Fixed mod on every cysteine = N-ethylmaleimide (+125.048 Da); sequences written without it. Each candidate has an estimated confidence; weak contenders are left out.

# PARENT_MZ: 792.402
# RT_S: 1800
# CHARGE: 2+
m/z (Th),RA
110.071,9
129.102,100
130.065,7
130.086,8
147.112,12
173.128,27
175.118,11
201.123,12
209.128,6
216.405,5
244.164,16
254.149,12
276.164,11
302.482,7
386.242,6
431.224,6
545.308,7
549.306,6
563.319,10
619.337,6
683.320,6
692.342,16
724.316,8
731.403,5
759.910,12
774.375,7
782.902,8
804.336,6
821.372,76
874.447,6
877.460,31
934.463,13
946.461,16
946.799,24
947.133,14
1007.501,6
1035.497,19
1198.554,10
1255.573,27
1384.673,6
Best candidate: SIKGYTLPPHCSR - very strong
Mods: only the fixed ones
Calculated monoisotopic mass: 1582.7926 Da
Matched intensity: 41%
Bonds covered: 8 of 12
Measured neutral mass: 1582.789 Da
Peak labels: 110.07 immonium H; 173.13 a2; 175.12 y1; 201.12 b2; 386.24 b4; 549.31 b5; 692.34 y11++; 724.32 y5; 804.34 y6-NH3; 821.37 y6; 934.46 y7; 1035.50 y8; 1198.55 y9; 1255.57 y10

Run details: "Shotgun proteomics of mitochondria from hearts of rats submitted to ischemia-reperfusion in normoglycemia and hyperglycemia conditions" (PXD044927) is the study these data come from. Organism: Rattus norvegicus. Recorded for this sample: material: cardiac mitochondria; treatment: ex vivo ischemia-reperfusion; medium: hyperglycemic Krebs-Henseleit buffer. The proteins were cleaved with trypsin. Instrument = Q Exactive HF.